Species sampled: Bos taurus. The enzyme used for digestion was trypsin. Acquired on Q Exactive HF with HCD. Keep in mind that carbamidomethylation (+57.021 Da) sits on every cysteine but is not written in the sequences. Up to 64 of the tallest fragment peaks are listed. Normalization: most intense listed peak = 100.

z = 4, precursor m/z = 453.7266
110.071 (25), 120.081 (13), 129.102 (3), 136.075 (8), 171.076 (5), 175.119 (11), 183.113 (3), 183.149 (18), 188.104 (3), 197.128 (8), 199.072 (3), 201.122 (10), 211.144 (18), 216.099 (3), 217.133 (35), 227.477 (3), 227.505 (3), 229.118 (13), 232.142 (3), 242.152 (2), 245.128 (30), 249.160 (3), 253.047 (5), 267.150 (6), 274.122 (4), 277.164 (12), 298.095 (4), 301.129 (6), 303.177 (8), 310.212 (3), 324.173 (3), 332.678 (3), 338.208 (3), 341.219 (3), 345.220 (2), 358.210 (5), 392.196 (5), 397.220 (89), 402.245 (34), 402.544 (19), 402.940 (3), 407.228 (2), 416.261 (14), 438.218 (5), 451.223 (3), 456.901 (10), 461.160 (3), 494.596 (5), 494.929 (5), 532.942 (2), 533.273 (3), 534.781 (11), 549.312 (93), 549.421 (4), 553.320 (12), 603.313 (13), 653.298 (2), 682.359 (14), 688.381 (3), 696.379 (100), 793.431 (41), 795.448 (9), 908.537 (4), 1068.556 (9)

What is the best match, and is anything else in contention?
NTDLYHCLLEHLQR
Chance of being right: 99%

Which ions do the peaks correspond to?
110.071 is H immonium, 402.544 is y9^3, 416.261 is y3, 682.359 is y5, 603.313 is y9^2, 553.320 is y4, 277.164 is y4^2, 534.781 is y8^2, 175.119 is y1, 456.901 is y10^3, 1068.556 is y8, 795.448 is y6, 136.075 is Y immonium, 303.177 is y2, 494.929 is y11^3 isotope, 494.596 is y11^3, 908.537 is y7, 332.678 is y5-H2O^2, 533.273 is y12^3 isotope, 461.160 is internal-YHC, 188.104 is a2, 199.072 is b2-NH3, 216.099 is b2, 532.942 is y12^3